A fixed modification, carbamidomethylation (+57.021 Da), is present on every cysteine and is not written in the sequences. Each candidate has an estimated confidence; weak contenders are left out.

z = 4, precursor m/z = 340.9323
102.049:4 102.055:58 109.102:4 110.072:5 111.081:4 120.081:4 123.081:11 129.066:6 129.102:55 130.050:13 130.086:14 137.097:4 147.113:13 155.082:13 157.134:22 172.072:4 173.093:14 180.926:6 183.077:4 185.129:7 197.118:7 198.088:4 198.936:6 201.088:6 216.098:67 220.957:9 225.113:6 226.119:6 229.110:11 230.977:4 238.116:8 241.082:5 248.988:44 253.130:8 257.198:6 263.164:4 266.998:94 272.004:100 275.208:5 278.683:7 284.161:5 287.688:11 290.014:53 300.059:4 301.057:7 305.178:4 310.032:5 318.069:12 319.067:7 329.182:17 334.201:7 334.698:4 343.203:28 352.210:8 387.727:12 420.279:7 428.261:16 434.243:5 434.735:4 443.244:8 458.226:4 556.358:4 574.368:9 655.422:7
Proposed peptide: TNLEEAEGNKKK
Posterior probability: 0.99
Other contenders: n/a
Modified residues: none | Molecular formula: C56H97N17O22 | Precursor error: +0.5 ppm | Bonds covered: 8 of 11 | Taxon: Marchantia polymorpha | Neutral mass: 1359.700 Da | Residues the ladder does not order: T1-N2, G8-K10
Annotated peaks: 102.06 imm E; 129.10 y1-H2O; 130.09 y1-NH3; 147.11 y1; 198.09 b2-H2O; 216.10 b2; 257.20 y2-H2O; 275.21 y2; 287.69 y5^2+; 329.18 b3; 343.20 y6-H2O^2+; 352.21 y6^2+; 387.73 y7^2+; 428.26 internal-GNKK; 443.24 y8-H2O^2+; 458.23 b4; 574.37 y5

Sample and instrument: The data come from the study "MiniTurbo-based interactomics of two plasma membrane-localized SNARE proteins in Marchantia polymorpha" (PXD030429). Organism(s): Marchantia polymorpha. The sample was digested using trypsin. Instrument used: Q Exactive. Fragmentation used: HCD.